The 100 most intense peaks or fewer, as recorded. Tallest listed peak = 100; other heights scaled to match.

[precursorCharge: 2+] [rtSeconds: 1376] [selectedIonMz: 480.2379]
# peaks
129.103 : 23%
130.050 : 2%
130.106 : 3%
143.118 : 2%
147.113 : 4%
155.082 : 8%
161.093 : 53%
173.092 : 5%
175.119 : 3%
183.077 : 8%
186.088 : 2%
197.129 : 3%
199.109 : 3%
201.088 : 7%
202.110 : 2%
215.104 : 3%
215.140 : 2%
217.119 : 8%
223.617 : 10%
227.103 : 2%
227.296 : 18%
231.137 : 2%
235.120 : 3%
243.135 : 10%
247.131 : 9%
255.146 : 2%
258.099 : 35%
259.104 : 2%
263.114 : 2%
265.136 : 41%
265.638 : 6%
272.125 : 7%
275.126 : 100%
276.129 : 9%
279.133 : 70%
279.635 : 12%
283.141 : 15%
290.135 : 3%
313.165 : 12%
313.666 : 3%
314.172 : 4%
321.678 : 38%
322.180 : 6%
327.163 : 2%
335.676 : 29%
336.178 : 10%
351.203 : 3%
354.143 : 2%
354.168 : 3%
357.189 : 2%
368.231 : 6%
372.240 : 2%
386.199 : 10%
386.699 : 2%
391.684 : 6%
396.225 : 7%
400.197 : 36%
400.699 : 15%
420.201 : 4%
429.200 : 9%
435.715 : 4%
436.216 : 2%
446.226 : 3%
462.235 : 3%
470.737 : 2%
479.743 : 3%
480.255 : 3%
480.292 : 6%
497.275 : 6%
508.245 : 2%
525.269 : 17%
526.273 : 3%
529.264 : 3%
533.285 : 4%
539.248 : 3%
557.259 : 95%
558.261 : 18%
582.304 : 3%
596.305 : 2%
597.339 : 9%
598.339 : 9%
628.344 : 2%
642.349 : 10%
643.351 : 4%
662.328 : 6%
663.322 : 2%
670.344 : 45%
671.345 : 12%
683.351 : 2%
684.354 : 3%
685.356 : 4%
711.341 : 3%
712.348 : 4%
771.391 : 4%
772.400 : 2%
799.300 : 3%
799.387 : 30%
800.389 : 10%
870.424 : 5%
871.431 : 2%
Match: HHPGQIEAA (confidence 98%)
Calculated monoisotopic mass: 958.4621 Da | Precursor error: -0.9 ppm | Matched intensity: 68% | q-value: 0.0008
Fragment annotation: b_2+ (275.126), b_5+ (557.259), b_5++ (279.133), y_2+ (161.093), b_6+ (670.344), b_7++ (400.197), b_7+ (799.387), b_6++ (335.676), b_5+ iso1 (558.261), int(PGQIE) (525.269), b_7++ iso1 (400.699), int(PGQ) (283.141), b_5++ iso1 (279.635), b_6+ iso1 (671.345), int(IE) (243.135), b_7+ iso1 (800.389), a_6+ (642.349), b_6++ iso1 (336.178), a_2+ (247.131), b_2+ iso1 (276.129), b_4+ (429.200), int(EA-H2O) (183.077), int(PG) (155.082), y_3-H2O+ (272.125), int(EA) (201.088), int(PGQI) (396.225), b_7-NH3++ (391.684), int(EA-CO) (173.092), b_8+ (870.424), a_7+ (771.391), b_8++ (435.715), a_6+ iso1 (643.351), y_7+ (685.356), int(HPGQ) (420.201), int(IEA) (314.172), b_4++ (215.104), a_5+ (529.264), int(PGQIE) iso1 (526.273), b_3-H2O+ (354.168), b_5-H2O+ (539.248), y_3+ (290.135), int(HP) (235.120), int(GQ) (186.088), b_6-NH3++ (327.163), b_8+ iso1 (871.431), b_8++ iso1 (436.216), a_7+ iso1 (772.400), int(PGQIEA) (596.305), int(IE-CO) (215.140)

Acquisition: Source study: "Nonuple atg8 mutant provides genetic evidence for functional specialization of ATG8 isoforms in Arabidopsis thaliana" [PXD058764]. organism=Arabidopsis thaliana. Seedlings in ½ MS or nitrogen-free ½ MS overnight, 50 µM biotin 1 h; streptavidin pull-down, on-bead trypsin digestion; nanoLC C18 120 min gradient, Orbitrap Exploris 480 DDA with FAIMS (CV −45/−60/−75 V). Experimental condition: strain: Col-0; material: seedlings, 7-day-old; extract: streptavidin pull-down of biotinylated proteins, on-bead trypsin digest. Proteins were digested with trypsin. Data were collected with HCD fragmentation on Orbitrap Exploris 480.